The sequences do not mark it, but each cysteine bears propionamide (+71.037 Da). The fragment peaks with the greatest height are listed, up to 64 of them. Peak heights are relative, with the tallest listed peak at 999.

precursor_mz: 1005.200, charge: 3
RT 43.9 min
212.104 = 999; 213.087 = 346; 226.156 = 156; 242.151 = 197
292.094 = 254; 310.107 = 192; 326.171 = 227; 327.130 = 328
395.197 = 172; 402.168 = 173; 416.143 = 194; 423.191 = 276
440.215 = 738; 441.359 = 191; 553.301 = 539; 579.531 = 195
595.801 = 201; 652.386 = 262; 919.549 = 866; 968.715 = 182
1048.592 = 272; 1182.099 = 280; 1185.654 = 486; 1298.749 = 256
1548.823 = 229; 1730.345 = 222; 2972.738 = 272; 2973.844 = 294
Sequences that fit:
* NPDILVGENDLTALSYLHEPAVLHNLR (confidence 90%)
PTMs: none
Chemical formula: C134H213N37O42
Share of listed intensity explained: 69%
Backbone bonds with an ion: 10 of 26
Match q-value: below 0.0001
Measured neutral mass: 3012.578 Da
Residues whose order the peaks leave open: N1-P2, V6-L14, S15-Y16, P20-V22, L23-R27
Annotation:
212.104 = 999 = b2; 213.087 = 346 = int(PD); 226.156 = 156 = unknown; 242.151 = 197 = unknown
292.094 = 254 = unknown; 310.107 = 192 = b3-NH3; 326.171 = 227 = int(PDI); 327.130 = 328 = b3
395.197 = 172 = unknown; 402.168 = 173 = unknown; 416.143 = 194 = int(GEND); 423.191 = 276 = b4-NH3
440.215 = 738 = b4; 441.359 = 191 = unknown; 553.301 = 539 = b5; 579.531 = 195 = unknown
595.801 = 201 = unknown; 652.386 = 262 = y5; 919.549 = 866 = y8; 968.715 = 182 = unknown
1048.592 = 272 = y9; 1182.099 = 280 = unknown; 1185.654 = 486 = y10; 1298.749 = 256 = y11
1548.823 = 229 = y13; 1730.345 = 222 = unknown; 2972.738 = 272 = unknown; 2973.844 = 294 = unknown

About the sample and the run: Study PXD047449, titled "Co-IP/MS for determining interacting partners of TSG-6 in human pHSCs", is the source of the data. Species: Homo sapiens. Recorded for this sample: material: primary hepatic stellate cells; treatment: recombinant His-tagged TSG-6; time: 2 h; extract: anti-His tag co-immunoprecipitation. The digest was prepared with trypsin. Setup: Orbitrap Fusion, HCD.